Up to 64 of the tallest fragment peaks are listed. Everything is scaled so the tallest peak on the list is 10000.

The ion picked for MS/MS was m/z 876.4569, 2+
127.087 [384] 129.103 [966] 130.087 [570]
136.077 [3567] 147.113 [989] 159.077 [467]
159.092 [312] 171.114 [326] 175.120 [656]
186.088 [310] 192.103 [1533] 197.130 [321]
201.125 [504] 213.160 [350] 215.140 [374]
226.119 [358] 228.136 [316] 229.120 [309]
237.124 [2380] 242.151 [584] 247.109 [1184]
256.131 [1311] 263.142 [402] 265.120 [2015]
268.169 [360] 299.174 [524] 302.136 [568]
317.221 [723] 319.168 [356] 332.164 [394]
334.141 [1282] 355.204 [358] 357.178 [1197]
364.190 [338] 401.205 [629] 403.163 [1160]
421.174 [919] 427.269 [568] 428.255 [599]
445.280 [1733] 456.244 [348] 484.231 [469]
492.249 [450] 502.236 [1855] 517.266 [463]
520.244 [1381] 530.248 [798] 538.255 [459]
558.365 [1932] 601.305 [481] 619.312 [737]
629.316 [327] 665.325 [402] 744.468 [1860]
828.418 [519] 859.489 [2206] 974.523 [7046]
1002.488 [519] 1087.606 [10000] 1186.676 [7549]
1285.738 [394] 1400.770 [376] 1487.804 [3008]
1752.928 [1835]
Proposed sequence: YTSS(fo)VVIDDSVIQGIK
Conf.: moderate, 70%
Lower-ranked matches: none close
Fragment assignments: 129.103 is y1-18, 130.087 is y1-17, 136.077 is immonium Y, 147.113 is y1, 171.114 is int GI, 186.088 is int QG, 201.125 is int ID-28, 213.160 is int VI, 229.120 is int ID, 237.124 is a2, 242.151 is int IQ, 247.109 is b2-18, 265.120 is b2, 299.174 is int IQG, 302.136 is int SS(fo)V, 317.221 is y3, 334.141 is b3-18, 401.205 is int SS(fo)VV, 427.269 is y4-18, 428.255 is y4-17, 445.280 is y4, 558.365 is y5, 665.325 is b6, 744.468 is y7, 859.489 is y8, 974.523 is y9, 1087.606 is y10, 1186.676 is y11, 1285.738 is y12, 1400.770 is y13, 1487.804 is y14

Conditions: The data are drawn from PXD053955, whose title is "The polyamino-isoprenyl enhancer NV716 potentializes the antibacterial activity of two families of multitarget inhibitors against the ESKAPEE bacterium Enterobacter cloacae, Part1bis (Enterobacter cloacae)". The biological source of the sample is Enterobacter cloacae. The sample: strain: ATCC 23355; material: cell lysate; extract: streptavidin enrichment of click-labelled proteins. Protease used: trypsin. The instrument used was Q Exactive Plus. Processing: isotope clusters collapsed and converted to charge 1; other peaks left as measured.